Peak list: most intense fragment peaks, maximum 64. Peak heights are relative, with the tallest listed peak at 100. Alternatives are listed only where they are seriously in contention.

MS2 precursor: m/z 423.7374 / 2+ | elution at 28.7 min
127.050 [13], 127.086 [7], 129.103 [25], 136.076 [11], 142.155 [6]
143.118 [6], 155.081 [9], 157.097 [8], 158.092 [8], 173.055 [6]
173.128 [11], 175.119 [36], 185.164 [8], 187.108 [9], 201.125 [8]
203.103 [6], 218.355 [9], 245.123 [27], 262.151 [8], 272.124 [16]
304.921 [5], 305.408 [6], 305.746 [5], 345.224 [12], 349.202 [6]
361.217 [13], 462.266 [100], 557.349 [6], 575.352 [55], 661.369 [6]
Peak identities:
m/z 158.092: y1-NH3
m/z 173.055: b2
m/z 173.128: internal-TV-CO
m/z 175.119: y1
m/z 187.108: internal-VS
m/z 201.125: internal-TV
m/z 245.123: y2-NH3
m/z 262.151: y2
m/z 272.124: b3
m/z 361.217: y3
m/z 462.266: y4
m/z 557.349: y5-H2O
m/z 575.352: y5
Top candidate: GDVITVSR (confidence 99%)
PTMs: none; Explained intensity: 67%; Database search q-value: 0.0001; Protein: FAD-linked oxidoreductase fmqD (fmqD, Q4WLW6); Protein positions: 206-213; Order not fixed by the main ion series: G1-D2

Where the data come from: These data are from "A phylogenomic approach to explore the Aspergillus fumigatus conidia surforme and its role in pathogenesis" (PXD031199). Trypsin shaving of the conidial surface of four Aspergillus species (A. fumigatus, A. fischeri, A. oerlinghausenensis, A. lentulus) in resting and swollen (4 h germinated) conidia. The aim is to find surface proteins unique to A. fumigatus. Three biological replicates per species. Peptides were generated by digestion with trypsin. Acquisition was done on Q Exactive HF.